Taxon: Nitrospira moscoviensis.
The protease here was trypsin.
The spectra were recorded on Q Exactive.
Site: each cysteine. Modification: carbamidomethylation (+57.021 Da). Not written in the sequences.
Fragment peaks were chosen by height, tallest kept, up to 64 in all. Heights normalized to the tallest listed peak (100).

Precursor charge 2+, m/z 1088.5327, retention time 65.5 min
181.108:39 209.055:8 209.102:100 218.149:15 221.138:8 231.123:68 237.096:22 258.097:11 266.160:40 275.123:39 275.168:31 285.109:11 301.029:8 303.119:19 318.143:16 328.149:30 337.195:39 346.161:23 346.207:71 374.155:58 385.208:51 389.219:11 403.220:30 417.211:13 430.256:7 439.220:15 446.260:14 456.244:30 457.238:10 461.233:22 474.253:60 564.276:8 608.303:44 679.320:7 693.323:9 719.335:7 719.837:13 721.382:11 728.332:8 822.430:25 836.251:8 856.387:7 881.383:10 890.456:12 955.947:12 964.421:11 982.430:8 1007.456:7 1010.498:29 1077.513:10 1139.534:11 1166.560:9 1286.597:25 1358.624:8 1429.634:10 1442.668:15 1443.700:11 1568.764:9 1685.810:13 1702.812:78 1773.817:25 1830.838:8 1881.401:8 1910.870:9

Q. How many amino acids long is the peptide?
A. Its length is 20 residues.

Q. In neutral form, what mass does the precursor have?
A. Neutral mass: 2175.051 Da; formula: (m/z − 1.00728) × 2.

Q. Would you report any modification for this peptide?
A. No, nothing to report.

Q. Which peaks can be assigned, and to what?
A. 218.149 = y2 +AK, 275.168 = y3 +G, 346.207 = y4 +A, 461.233 = y5 +D, 608.303 = y6 +F, 721.382 = y7 +I, 822.430 = y8 +T, 1010.498 = y10 +GM, 1139.534 = y11 +E, 1286.597 = y12 +F, 1442.668 = y14 +GV, 1702.812 = y16 +PY, 1773.817 = y17 +A, 1910.870 = y18 +H, 955.947 = y18^2, 266.160 = b2 +KH, 403.220 = b3 +H, 474.253 = b4 +A, 890.456 = b8, 1166.560 = b10 +FE, 728.332 = b13^2 +GMT, 1568.764 = b14 +I, 1830.838 = b16 +FD, 1685.810 = y16-NH3, 385.208 = b3-H2O, 456.244 = b4-H2O, 457.238 = b4-NH3, 719.335 = b13-H2O^2, 719.837 = b13-NH3^2, 446.260 = a4, 181.108 = int. HA-CO, 209.102 = int. HA, 275.123 = int. HH, 318.143 = int. PYG, 346.161 = int. HHA, 417.211 = int. PYGV, 564.276 = int. PYGVF, 693.323 = int. PYGVFE

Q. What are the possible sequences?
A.
  KHHAPYGVFEGMTIFDAGAK (confident, 99%)

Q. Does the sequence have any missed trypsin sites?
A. 1, after K1.

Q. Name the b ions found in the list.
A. b2, b3, b4, b8, b10, b13, b14 and b16.